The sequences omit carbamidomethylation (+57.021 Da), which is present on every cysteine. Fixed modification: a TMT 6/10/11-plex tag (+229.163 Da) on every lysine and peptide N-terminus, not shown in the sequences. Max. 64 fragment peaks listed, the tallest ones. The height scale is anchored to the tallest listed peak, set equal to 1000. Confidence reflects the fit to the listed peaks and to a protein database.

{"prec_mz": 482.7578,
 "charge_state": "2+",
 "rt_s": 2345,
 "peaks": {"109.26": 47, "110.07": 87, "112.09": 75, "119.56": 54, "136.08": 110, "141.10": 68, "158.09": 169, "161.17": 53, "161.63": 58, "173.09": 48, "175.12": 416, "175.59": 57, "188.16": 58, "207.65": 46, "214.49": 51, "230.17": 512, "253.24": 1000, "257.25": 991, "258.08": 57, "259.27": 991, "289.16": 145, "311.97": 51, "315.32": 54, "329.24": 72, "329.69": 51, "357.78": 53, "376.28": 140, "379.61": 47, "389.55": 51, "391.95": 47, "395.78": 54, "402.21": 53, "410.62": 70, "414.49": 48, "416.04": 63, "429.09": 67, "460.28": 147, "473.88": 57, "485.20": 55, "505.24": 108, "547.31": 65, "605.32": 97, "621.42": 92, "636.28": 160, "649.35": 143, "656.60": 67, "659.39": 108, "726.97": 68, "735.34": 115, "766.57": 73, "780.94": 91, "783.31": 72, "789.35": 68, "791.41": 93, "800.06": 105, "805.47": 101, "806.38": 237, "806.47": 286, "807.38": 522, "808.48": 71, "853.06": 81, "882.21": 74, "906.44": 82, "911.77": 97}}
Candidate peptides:
- VMSEGGR (prob. 90%)
Formula: C36[13C]4H70N11[15N]O13S
Monoisotopic mass: 963.5011 Da
Matched intensity: 20%
Taxon: Mytilus galloprovincialis
Precursor neutral mass: 963.501 Da
Fragment matches:
  175.12 y1
  289.16 y3
  505.24 y5
  636.28 y6
  329.24 b1
  460.28 b2
  547.31 b3
  158.09 y1-NH3
  112.09 immonium R-NH3
  230.17 whole tag

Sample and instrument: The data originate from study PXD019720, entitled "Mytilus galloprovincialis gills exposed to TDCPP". Organism of origin: Mytilus galloprovincialis. Proteins were cut into peptides with trypsin. Analysis was carried out on LTQ Orbitrap Elite.